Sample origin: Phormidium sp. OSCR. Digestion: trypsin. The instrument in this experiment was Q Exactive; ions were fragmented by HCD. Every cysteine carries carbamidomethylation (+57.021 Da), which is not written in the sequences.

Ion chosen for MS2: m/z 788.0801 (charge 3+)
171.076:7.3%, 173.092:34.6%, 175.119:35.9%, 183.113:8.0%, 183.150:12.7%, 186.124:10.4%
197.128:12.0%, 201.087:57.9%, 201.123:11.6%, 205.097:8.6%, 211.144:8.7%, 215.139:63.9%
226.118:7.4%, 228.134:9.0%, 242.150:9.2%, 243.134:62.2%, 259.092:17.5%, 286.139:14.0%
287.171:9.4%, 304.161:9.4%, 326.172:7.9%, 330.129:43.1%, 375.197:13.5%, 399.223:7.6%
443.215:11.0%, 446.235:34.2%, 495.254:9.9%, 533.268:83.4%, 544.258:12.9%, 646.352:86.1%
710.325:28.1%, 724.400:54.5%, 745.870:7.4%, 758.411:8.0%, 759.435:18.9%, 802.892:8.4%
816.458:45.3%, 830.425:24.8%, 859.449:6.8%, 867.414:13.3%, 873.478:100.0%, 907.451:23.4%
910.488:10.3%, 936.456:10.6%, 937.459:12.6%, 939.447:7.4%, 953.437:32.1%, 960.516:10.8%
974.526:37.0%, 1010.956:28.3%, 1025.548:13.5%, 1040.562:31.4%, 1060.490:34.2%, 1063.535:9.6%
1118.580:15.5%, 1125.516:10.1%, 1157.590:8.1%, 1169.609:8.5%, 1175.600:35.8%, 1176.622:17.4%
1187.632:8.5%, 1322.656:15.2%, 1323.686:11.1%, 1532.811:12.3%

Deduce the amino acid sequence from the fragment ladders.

The precursor is at m/z 788.0801, its charge is 3+, and its neutral mass is 2361.218 Da.

The y-ion series, read from the C-terminus, with a start of 19.018 (water plus a proton):
y1 175.119: +156.101 = R
y2 304.161: +129.042 = E
y3 375.197: +71.036 = A
y4 446.235: +71.038 = A
y5 533.268: +87.033 = S
y6 646.352: +113.084 = L/I
y7 759.435: +113.083 = L/I
y8 816.458: +57.023 = G
y9 873.478: +57.020 = G
y10 974.526: +101.048 = T
y12 1118.580: +144.054 = possibly G + S (order not shown)
y13 1175.600: +57.020 = G
y ion 1532.811: +357.211 = a gap, left open
End of the y ladder to MH+: 829.41 = a gap, left open

b ions: N-terminus first, starting mass one proton (1.007):
b2 201.087: +200.080 = possibly A + E (order not shown)
b3 330.129: +129.042 = E
b4 443.215: +113.086 = L/I
b5 544.258: +101.043 = T
b ion 830.425: +286.167 = a gap, left open
b ion 1040.562: +210.137 = possibly L/I + P (order not shown)
b ion 1187.632: +147.070 = F

What the steps support is {200.080}ELT{286.167}{210.137}FG{144.054}TGGLLSAAER; they leave the rest open. Each L may be isoleucine.

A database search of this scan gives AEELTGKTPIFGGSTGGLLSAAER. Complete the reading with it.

Gap 200.080 -> AE (200.080)
Gap 286.167 -> GKT (286.164)
Gap 210.137 -> PI (210.137)
Gap 144.054 -> GS (144.053)
The whole peptide comes to 2361.218 Da, against 2361.218 measured.

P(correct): 99%
Peak identities: [(175.119, "y1"), (304.161, "y2"), (375.197, "y3"), (446.235, "y4"), (533.268, "y5"), (646.352, "y6"), (759.435, "y7"), (816.458, "y8"), (873.478, "y9"), (974.526, "y10"), (1118.580, "y12"), (1175.600, "y13"), (1532.811, "y16"), (960.516, "y20 2+"), (201.087, "b2"), (330.129, "b3"), (443.215, "b4"), (544.258, "b5"), (830.425, "b8"), (1040.562, "b10"), (1187.632, "b11"), (1157.590, "y13-H2O"), (1169.609, "b11-H2O"), (173.092, "a2"), (183.113, "int(LS-H2O)"), (183.150, "int(PI-CO)"), (186.124, "int(GK)"), (197.128, "int(LT-H2O)"), (201.123, "int(LS)"), (205.097, "int(FG)"), (211.144, "int(PI)"), (215.139, "int(LT)"), (228.134, "int(GGL)"), (243.134, "int(EL)"), (259.092, "int(EE)"), (287.171, "int(TGK)")]